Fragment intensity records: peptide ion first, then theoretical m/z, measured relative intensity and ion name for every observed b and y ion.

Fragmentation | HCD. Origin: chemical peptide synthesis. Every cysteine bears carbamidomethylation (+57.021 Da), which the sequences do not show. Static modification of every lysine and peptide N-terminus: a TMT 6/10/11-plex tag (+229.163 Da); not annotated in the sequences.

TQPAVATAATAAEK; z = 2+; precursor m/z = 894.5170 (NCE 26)
(331.22; 25) = b_1
(376.28; 36) = y_1
(459.28; 100) = b_2
(505.32; 14) = y_2
(556.33; 2) = b_3
(576.36; 16) = y_3
(627.37; 14) = b_4
(647.39; 12) = y_4
(665.38; 4) = y_12(2+)
(726.43; 35) = b_5
(729.41; 5) = y_13(2+)
(748.44; 14) = y_5
(797.47; 21) = b_6
(819.48; 18) = y_6
(890.51; 16) = y_7
(898.52; 12) = b_7
(969.56; 12) = b_8
(991.56; 22) = y_8
(1040.59; 10) = b_9
(1062.60; 40) = y_9
(1141.64; 7) = b_10
(1161.67; 11) = y_10
(1212.68; 6) = b_11
(1232.70; 4) = y_11
(1283.72; 8) = b_12
(1329.76; 76) = y_12
(1412.76; 14) = b_13
(1457.82; 10) = y_13

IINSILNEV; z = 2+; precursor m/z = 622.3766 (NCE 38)
(118.09; 3) = y_1
(247.13; 3) = y_2
(343.25; 17) = b_1
(361.17; 3) = y_3
(456.34; 16) = b_2
(570.38; 26) = b_3
(657.41; 100) = b_4
(770.50; 65) = b_5
(883.58; 21) = b_6
(997.62; 7) = b_7

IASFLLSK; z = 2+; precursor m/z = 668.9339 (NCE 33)
(343.25; 100) = b_1
(376.28; 35) = y_1
(414.29; 53) = b_2
(463.31; 67) = y_2
(501.32; 35) = b_3
(576.39; 52) = y_3
(648.39; 47) = b_4
(689.48; 45) = y_4
(761.48; 53) = b_5
(836.54; 24) = y_5
(874.56; 28) = b_6
(923.58; 42) = y_6
(961.59; 14) = b_7
(994.61; 72) = y_7

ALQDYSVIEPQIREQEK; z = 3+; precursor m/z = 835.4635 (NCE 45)
(253.16; 4) = y_2(2+)
(301.21; 96) = b_1
(376.28; 27) = y_1
(414.29; 45) = b_2
(459.76; 2) = y_5(2+)
(505.32; 13) = y_2
(516.31; 2) = y_6(2+)
(542.35; 27) = b_3
(580.34; 2) = y_7(2+)
(628.86; 23) = y_8(2+)
(633.38; 15) = y_3
(657.38; 100) = b_4
(749.92; 2) = y_10(2+)
(762.42; 16) = y_4
(820.44; 27) = b_5
(907.47; 50) = b_6
(918.52; 3) = y_5
(924.51; 2) = y_13(2+)
(1006.54; 19) = b_7
(1031.60; 3) = y_6
(1102.59; 13) = y_16(2+)
(1119.62; 6) = b_8
(1159.66; 2) = y_7
(1248.67; 5) = b_9
(1256.72; 24) = y_8
(1385.76; 5) = y_9
(1473.78; 1) = b_11
(1498.84; 6) = y_10
(1597.91; 2) = y_11
(1684.94; 3) = y_12
(1848.01; 1) = y_13
(1963.03; 1) = y_14

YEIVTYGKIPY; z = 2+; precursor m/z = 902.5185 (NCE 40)
(279.13; 16) = y_2
(393.23; 38) = b_1
(522.28; 100) = b_2
(635.36; 59) = b_3
(706.91; 45) = b_8(2+)
(734.43; 40) = b_4
(763.46; 5) = b_9(2+)
(806.50; 7) = y_5
(835.48; 25) = b_5
(969.56; 3) = y_6
(998.54; 5) = b_6
(1055.56; 10) = b_7
(1070.61; 3) = y_7

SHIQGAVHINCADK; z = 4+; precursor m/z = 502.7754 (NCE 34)
(227.63; 13) = b_2(2+)
(284.18; 5) = b_3(2+)
(317.20; 11) = b_1
(348.21; 18) = b_4(2+)
(353.87; 18) = b_8(3+)
(361.69; 4) = y_4(2+)
(376.28; 42) = y_1
(376.72; 18) = b_5(2+)
(391.56; 2) = b_9(3+)
(412.23; 48) = b_6(2+)
(418.71; 2) = y_5(2+)
(429.58; 17) = b_10(3+)
(454.26; 100) = b_2
(461.77; 24) = b_7(2+)
(475.25; 4) = y_6(2+)
(482.92; 6) = b_11(3+)
(491.30; 47) = y_2
(530.30; 33) = b_8(2+)
(543.78; 12) = y_7(2+)
(562.34; 32) = y_3
(567.35; 18) = b_3
(586.84; 3) = b_9(2+)
(593.32; 3) = y_8(2+)
(643.86; 3) = b_10(2+)
(657.35; 13) = y_10(2+)
(695.40; 2) = b_4
(721.37; 3) = y_11(2+)
(722.37; 21) = y_4
(823.46; 7) = b_6
(836.41; 24) = y_5
(922.53; 18) = b_7
(949.50; 6) = y_6
(1086.56; 1) = y_7

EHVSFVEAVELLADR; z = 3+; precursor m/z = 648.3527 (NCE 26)
(175.12; 6) = y_1
(290.15; 5) = y_2
(298.17; 8) = b_3(2+)
(341.69; 25) = b_4(2+)
(361.18; 20) = y_3
(408.23; 1) = y_7(2+)
(415.22; 45) = b_5(2+)
(464.76; 49) = b_6(2+)
(474.27; 22) = y_4
(508.27; 1) = y_9(2+)
(529.28; 73) = b_7(2+)
(557.81; 2) = y_10(2+)
(564.80; 100) = b_8(2+)
(587.35; 24) = y_5
(595.34; 8) = b_3
(614.33; 29) = b_9(2+)
(678.85; 45) = b_10(2+)
(682.37; 6) = b_4
(716.39; 43) = y_6
(735.40; 19) = b_11(2+)
(791.94; 6) = b_12(2+)
(815.46; 28) = y_7
(827.46; 1) = b_13(2+)
(829.44; 4) = b_5
(884.97; 2) = b_14(2+)
(886.50; 23) = y_8
(928.51; 3) = b_6
(1015.54; 29) = y_9
(1057.55; 1) = b_7
(1114.61; 11) = y_10
(1128.59; 2) = b_8
(1261.68; 2) = y_11

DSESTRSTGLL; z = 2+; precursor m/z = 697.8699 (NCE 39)
(132.10; 22) = y_1
(245.19; 22) = y_2
(302.21; 2) = y_3
(345.20; 100) = b_1
(432.23; 27) = b_2
(453.23; 49) = b_6(2+)
(496.75; 8) = b_7(2+)
(547.27; 6) = b_8(2+)
(561.27; 61) = b_3
(575.78; 24) = b_9(2+)
(632.32; 24) = b_10(2+)
(646.39; 6) = y_6
(648.30; 39) = b_4
(747.44; 6) = y_7
(749.35; 20) = b_5
(834.47; 18) = y_8
(963.51; 6) = y_9
(1050.54; 57) = y_10

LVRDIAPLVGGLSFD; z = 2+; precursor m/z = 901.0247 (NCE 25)
(281.11; 13) = y_2
(343.25; 7) = b_1
(368.15; 13) = y_3
(442.32; 4) = b_2
(481.23; 3) = y_4
(497.82; 2) = b_7(2+)
(538.25; 3) = y_5
(554.36; 9) = b_8(2+)
(595.27; 18) = y_6
(598.42; 2) = b_3
(603.89; 38) = b_9(2+)
(632.40; 10) = b_10(2+)
(660.91; 31) = b_11(2+)
(694.34; 8) = y_7
(713.45; 16) = b_4
(717.46; 99) = b_12(2+)
(760.97; 100) = b_13(2+)
(826.53; 11) = b_5
(834.51; 49) = b_14(2+)
(897.57; 46) = b_6
(904.48; 41) = y_9
(975.51; 8) = y_10
(994.62; 2) = b_7
(1088.60; 4) = y_11
(1107.71; 10) = b_8
(1206.78; 30) = b_9
(1263.80; 6) = b_10
(1320.82; 6) = b_11
(1359.73; 3) = y_13
(1433.90; 9) = b_12
(1458.80; 3) = y_14
(1520.94; 3) = b_13

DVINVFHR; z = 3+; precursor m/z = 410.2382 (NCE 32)
(156.59; 4) = y_2(2+)
(175.12; 46) = y_1
(230.13; 7) = y_3(2+)
(279.66; 2) = y_4(2+)
(312.18; 28) = y_2
(336.68; 1) = y_5(2+)
(345.20; 37) = b_1
(444.27; 100) = b_2
(459.25; 55) = y_3
(557.35; 36) = b_3
(558.31; 18) = y_4
(671.39; 39) = b_4
(672.36; 31) = y_5
(770.46; 5) = b_5

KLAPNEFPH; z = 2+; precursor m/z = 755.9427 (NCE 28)
(156.08; 32) = y_1
(253.13; 100) = y_2
(400.20; 7) = y_3
(491.83; 4) = b_5(2+)
(529.24; 2) = y_4
(556.35; 47) = b_6(2+)
(587.43; 8) = b_1
(629.88; 77) = b_7(2+)
(678.41; 18) = b_8(2+)
(700.51; 8) = b_2
(740.34; 10) = y_6
(771.55; 25) = b_3
(811.37; 2) = y_7
(924.46; 2) = y_8
(982.64; 4) = b_5
(1111.69; 23) = b_6
(1258.76; 53) = b_7

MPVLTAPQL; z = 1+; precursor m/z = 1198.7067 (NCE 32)
(260.16; 4) = y_2
(357.21; 42) = y_3
(361.21; 92) = b_1
(428.25; 7) = y_4
(458.26; 14) = b_2
(557.33; 57) = b_3
(670.42; 71) = b_4
(771.46; 100) = b_5
(838.50; 7) = y_8
(842.50; 84) = b_6
(939.55; 2) = b_7
(1067.61; 6) = b_8

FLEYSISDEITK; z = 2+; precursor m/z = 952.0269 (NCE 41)
(376.28; 46) = y_1
(377.24; 100) = b_1
(477.32; 46) = y_2
(490.32; 55) = b_2
(590.41; 20) = y_3
(619.37; 88) = b_3
(719.45; 23) = y_4
(782.43; 36) = b_4
(834.48; 8) = y_5
(869.46; 43) = b_5
(921.51; 17) = y_6
(982.54; 9) = b_6
(1034.59; 5) = y_7
(1069.58; 4) = b_7
(1121.63; 8) = y_8
(1184.60; 20) = b_8
(1284.69; 5) = y_9
(1313.65; 10) = b_9
(1413.73; 3) = y_10
(1426.73; 2) = b_10
(1526.82; 2) = y_11
(1527.78; 1) = b_11

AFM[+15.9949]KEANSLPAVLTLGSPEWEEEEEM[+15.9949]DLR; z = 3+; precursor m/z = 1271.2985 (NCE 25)
(288.20; 29) = y_2
(733.91; 86) = b_9(2+)
(804.33; 29) = y_12(2+)
(817.95; 29) = b_11(2+)
(867.49; 71) = b_12(2+)
(924.03; 71) = b_13(2+)
(974.55; 71) = b_14(2+)
(1031.09; 43) = b_15(2+)
(1059.61; 43) = b_16(2+)
(1103.12; 100) = b_17(2+)
(1466.81; 14) = b_9
(1607.65; 43) = y_12
(1751.71; 29) = y_14